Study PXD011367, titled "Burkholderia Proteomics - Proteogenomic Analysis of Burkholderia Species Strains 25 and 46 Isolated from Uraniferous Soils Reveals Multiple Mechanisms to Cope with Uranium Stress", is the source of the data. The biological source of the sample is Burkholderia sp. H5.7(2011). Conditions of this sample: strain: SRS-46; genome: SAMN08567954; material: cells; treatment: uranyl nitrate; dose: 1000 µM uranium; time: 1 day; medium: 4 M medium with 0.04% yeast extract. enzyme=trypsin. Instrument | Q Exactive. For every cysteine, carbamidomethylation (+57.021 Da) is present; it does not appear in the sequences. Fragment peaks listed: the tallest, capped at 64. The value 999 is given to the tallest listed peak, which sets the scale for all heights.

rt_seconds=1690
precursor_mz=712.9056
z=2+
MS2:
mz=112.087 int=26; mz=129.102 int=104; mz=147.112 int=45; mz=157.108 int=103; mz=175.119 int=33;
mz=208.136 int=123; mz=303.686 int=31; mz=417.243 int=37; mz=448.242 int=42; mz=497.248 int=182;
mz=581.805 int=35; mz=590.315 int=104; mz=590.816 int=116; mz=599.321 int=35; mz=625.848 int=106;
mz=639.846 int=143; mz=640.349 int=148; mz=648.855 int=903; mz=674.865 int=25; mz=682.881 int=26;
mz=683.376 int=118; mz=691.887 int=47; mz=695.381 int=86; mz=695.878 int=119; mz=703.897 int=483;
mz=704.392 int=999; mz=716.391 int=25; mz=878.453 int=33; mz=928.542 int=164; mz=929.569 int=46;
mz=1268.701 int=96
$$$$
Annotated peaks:
p-NH3++	704.392
p-H2O++	703.897
b(4)	497.248
y(8)	928.542
b(11)++ iso1	640.349
b(11)++	639.846
b(10)++ iso1	590.816
y(11)-H2O++	625.848
y(1)-H2O	129.102
b(10)++	590.315
y(11)	1268.701
y(1)	147.112
b(7)++	448.242
y(4)	417.243
b(10)-NH3++	581.805
b(7)-NH3	878.453
immonium R-NH3	112.087
Possible peptides:
- RPQDRIEIGNVK, almost certain, 99%
Modified residues: none
Molecular formula: C60H105N21O19
Theoretical neutral mass: 1423.7896 Da
Bonds covered: 6 of 11
Precursor neutral mass: 1423.797 Da
Order taken from the database: P2-D4, R5-E7, G9-N10